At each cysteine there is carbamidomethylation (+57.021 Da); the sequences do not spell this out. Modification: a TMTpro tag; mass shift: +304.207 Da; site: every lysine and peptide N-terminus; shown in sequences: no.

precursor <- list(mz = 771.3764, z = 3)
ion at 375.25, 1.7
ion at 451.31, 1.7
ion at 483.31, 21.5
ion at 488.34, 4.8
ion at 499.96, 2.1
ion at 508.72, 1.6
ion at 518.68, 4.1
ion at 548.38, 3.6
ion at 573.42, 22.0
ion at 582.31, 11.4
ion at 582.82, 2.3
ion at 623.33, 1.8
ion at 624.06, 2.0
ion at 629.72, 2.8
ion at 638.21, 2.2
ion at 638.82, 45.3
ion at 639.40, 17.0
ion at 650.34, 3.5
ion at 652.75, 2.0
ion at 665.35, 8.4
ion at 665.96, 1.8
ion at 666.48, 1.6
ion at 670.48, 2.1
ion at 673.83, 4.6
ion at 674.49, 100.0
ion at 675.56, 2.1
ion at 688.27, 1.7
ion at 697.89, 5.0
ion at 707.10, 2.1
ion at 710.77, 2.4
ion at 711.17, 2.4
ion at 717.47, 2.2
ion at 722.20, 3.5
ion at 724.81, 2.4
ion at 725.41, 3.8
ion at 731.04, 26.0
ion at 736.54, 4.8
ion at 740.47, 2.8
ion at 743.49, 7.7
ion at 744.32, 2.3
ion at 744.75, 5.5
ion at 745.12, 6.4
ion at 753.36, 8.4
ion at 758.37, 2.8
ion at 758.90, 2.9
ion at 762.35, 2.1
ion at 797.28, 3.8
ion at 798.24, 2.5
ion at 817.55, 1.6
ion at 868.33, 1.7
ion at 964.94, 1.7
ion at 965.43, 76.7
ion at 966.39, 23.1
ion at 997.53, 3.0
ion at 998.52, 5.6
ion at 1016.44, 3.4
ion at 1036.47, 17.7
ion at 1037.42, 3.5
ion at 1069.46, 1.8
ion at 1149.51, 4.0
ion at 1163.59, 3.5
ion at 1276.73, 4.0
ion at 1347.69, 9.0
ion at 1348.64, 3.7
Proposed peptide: FGSEFGSFLAPAGDSYAER (prob. 0.99)
Modifications: only the fixed ones
Molecular formula: C99[13C]7H151N23[15N]2O33
Precursor mass error: -0.3 ppm
Share of listed intensity explained: 67%
Bond coverage: 7 of 18
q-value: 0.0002
From protein: TNT domain-containing protein (KY5_7796, A0A291QMU7)
Protein's organism: Streptomyces formicae
Residues whose order the peaks leave open: F1-E4, F5-S7, P11-A12, D14-R19
Labelled peaks: {"674.49": "b10++", "965.43": "y9", "638.82": "b9++", "966.39": "y9 isotope", "483.31": "y9++", "1036.47": "y10", "582.31": "b8++", "1347.69": "b10", "665.35": "b10-H2O++", "998.52": "b7-H2O", "518.68": "y10++", "1276.73": "b9", "1149.51": "y11", "797.28": "y7", "725.41": "b4", "1348.64": "b10 isotope", "1037.42": "y10 isotope", "1163.59": "b8", "1016.44": "b7", "740.47": "y6", "758.37": "b12++", "798.24": "y7 isotope"}

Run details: The analysed material came from Streptomyces formicae. The sample: material: whole-cell biomass; medium: SFM agar; time: 5 days growth. The proteins underwent trypsin digestion. MS2 spectra: CID, acquired on Orbitrap Eclipse. Expect fragment mass errors of up to 0.5 m/z.